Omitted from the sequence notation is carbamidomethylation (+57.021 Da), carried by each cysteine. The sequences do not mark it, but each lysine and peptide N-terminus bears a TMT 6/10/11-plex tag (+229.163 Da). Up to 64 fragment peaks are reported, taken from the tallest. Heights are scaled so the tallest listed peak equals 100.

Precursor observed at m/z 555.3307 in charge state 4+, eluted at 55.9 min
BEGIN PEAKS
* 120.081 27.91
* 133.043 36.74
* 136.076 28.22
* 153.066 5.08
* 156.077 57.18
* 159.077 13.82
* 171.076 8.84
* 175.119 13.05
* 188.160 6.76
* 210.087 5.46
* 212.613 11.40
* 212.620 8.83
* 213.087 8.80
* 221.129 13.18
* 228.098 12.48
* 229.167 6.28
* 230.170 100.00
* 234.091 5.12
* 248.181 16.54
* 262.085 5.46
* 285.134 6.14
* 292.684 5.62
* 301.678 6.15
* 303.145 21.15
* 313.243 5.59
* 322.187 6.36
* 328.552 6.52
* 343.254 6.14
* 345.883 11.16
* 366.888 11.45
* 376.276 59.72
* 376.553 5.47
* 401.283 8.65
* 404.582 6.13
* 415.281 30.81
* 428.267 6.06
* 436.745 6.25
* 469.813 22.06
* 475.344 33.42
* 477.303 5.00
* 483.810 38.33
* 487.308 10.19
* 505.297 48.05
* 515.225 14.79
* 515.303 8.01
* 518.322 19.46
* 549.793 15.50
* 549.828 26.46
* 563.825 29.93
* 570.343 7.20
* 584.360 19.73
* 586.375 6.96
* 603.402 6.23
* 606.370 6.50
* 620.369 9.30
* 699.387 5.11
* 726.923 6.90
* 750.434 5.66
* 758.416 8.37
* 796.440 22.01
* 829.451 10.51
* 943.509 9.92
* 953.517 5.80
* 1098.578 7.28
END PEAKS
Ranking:
- LKEHCIVNYQVK	very high, 99%
Chemical formula: C92[13C]12H171N22[15N]3O25S
Calculated mass: 2217.2912 Da
Intensity explained: 39%
Source protein: Carboxymethylenebutenolidase homolog (Cmbl, Q8R1G2)
Location: 194-205
Measured neutral mass: 2217.294 Da
Order not fixed by the main ion series: K2-E3, V7-N8
Interpreted peaks:
y1+	376.276
y2+	475.344
y3+	603.402
b1+	343.254
b3++	415.281
b4++	483.810
b5++	563.825
b6++	620.369
b8++	726.923
y3-NH3+	586.375
imm. C(cam)	133.043
imm. Y	136.076
intact tag	230.170

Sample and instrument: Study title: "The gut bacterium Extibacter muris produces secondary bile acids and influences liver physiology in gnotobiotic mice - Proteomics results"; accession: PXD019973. Source organism: Mus musculus. The sample: material: liver. Protease used: trypsin. The instrument used was Q Exactive HF.